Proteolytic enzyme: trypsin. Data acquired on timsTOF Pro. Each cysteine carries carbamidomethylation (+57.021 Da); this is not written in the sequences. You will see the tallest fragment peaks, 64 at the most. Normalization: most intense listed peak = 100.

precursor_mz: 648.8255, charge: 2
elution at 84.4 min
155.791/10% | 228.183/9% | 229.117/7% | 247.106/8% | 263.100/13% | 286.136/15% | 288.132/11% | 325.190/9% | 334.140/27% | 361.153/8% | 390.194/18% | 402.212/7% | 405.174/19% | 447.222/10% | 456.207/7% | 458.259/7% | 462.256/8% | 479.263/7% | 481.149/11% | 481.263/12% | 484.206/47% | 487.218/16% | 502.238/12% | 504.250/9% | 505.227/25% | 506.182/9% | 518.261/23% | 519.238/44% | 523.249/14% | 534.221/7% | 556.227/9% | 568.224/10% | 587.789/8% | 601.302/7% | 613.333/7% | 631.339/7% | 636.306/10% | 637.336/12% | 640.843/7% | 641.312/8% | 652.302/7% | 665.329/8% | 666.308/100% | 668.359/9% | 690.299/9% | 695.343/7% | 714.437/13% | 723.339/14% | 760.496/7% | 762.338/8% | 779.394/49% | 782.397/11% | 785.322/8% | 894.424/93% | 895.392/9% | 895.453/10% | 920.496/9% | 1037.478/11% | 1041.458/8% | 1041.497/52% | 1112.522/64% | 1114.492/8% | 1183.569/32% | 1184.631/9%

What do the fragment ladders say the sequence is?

The precursor is at m/z 648.8255, its charge is 2+, and its neutral mass is 1295.636 Da.

y series, read from the C-terminus, starting from water plus a proton (19.018):
y 390.194: +371.176 = a gap (residues unknown)
y 519.238: +129.044 = E
y 666.308: +147.070 = F
y 779.394: +113.086 = L/I
y 894.424: +115.030 = D
y 1041.497: +147.073 = F
y 1112.522: +71.025 = A
y 1183.569: +71.047 = A
Spacing between the final y ion and MH+: 113.07 = L/I

b-ion series, N-terminus onward, starting at 1.007 (a proton):
b 518.261: +517.254 = a gap (residues unknown)
b 631.339: +113.078 = L/I

That gives LAAFDLFE[371.176 Da]; these steps do not settle the rest. L stands for leucine or isoleucine, which have the same mass.

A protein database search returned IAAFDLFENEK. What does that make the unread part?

371.176: NEK, 371.180 by calculation
Its calculated mass is 1295.640 Da, and the precursor gives 1295.636.

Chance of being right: 99%
Identified fragments: int(DL) (229.117); int(FD) (263.100); int(AFD) (334.140); y3 (390.194); int(AAFD) (405.174); int(AFDL) (447.222); int(DLFE) (505.227); b5 (518.261); y4 (519.238); b6-H2O (613.333); b6 (631.339); y5 (666.308); y6 (779.394); y7 (894.424); y8 (1041.497); y9 (1112.522); y10 (1183.569)